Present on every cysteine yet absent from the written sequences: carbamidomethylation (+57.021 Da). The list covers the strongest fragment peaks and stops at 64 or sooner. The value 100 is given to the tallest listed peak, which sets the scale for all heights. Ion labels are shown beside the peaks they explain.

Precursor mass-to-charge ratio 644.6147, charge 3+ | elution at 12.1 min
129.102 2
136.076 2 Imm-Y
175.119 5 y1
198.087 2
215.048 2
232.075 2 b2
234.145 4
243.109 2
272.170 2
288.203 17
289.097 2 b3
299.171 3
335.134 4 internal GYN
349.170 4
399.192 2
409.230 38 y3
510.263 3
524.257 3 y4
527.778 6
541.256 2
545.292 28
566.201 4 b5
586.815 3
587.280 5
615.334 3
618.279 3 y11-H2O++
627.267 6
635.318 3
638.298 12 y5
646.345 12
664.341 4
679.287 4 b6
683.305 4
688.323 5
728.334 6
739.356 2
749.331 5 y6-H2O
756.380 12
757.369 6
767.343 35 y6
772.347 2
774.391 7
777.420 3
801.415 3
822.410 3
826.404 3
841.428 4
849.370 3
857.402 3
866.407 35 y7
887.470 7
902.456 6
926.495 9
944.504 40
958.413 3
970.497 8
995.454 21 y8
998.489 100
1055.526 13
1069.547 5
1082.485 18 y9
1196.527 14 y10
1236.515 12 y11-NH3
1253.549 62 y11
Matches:
* ACGYNIGNSEVENDPHR, confident, 99%
Theoretical neutral mass: 1930.8228 Da; Error: -0.3 ppm; Bond coverage: 13 of 16; Precursor neutral mass: 1930.822 Da; Residues whose order the peaks leave open: A1-C2, Y4-N5, P15-H16
Likely interfering peptide: VNQGLQTPVDSK (2+), giving y2 = 234.145, y3 = 349.170, y5 = 545.292, y6 = 646.345, y9 = 944.504

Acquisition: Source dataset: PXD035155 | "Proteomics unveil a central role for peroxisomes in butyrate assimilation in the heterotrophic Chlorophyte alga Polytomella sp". Sample from Polytomella sp. SAG 198.80. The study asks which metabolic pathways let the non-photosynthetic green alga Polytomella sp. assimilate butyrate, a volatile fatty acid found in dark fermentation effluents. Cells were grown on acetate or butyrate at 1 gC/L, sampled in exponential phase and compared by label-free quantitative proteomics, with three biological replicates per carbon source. Experimental condition: strain: SAG 198.80; material: cells; medium: HAP medium with acetate (1 gC/L); time: exponential growth phase. Cleaved with trypsin. Instrument for these spectra: Q Exactive HF.